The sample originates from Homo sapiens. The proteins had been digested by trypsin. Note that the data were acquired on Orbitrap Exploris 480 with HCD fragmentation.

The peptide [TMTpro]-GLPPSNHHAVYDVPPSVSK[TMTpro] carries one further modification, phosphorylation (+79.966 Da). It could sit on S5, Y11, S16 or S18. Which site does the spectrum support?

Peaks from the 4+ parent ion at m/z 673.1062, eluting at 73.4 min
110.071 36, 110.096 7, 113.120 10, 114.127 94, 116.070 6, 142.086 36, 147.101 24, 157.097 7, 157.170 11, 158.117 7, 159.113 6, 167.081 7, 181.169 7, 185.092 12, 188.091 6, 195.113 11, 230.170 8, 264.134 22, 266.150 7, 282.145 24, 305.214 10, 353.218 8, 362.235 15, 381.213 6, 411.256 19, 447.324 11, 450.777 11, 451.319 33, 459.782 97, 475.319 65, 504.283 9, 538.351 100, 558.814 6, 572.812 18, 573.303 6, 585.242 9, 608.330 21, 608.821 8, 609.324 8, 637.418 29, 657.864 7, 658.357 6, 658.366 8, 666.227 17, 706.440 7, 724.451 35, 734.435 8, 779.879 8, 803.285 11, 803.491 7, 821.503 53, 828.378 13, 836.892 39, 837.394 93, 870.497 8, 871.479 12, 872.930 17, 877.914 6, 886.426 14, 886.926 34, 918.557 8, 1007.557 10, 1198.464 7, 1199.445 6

The ion evidence from y6 2+ at 459.782, y5 at 821.503 and b12 2+ at 836.892 matches a modified Y11 and not a modification on S16. What is seen for b8 2+ at 572.812, b9 2+ at 608.330 and b7 at 1007.557 fits Y11 and does not fit S5. For y6 2+ at 459.782, y2 at 538.351 and y5 at 821.503, Y11 gives a match and placement on S18 gives none. The modified residue is Y11: [TMTpro]-GLPPSNHHAVY[Phospho]DVPPSVSK[TMTpro].

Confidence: 99%
Matched peaks:
- y2, 538.351
- y6 2+, 459.782
- b2, 475.319
- y5, 821.503
- b12 2+, 836.892
- H immonium, 110.071
- y4, 724.451
- y1, 451.319
- y3, 637.418
- internal PPS, 282.145
- internal PPS-H2O, 264.134
- b9 2+, 608.330
- y5 2+, 411.256
- b8 2+, 572.812
- b1, 362.235
- b13 2+, 886.426
- b12-NH3 2+, 828.378
- internal PS, 185.092
- a2, 447.324
- y6-H2O 2+, 450.777
- internal PP, 195.113
- b7, 1007.557
- intact tag, 305.214
- b7 2+, 504.283
- b10 2+ iso1, 658.366
- b6, 870.497
- y6, 918.557
- y5-H2O, 803.491
- internal PS-H2O, 167.081
- internal PS-CO, 157.097
- b10 2+, 657.864
- y4-H2O, 706.440
- b13-NH3 2+, 877.914
- internal VPPS, 381.213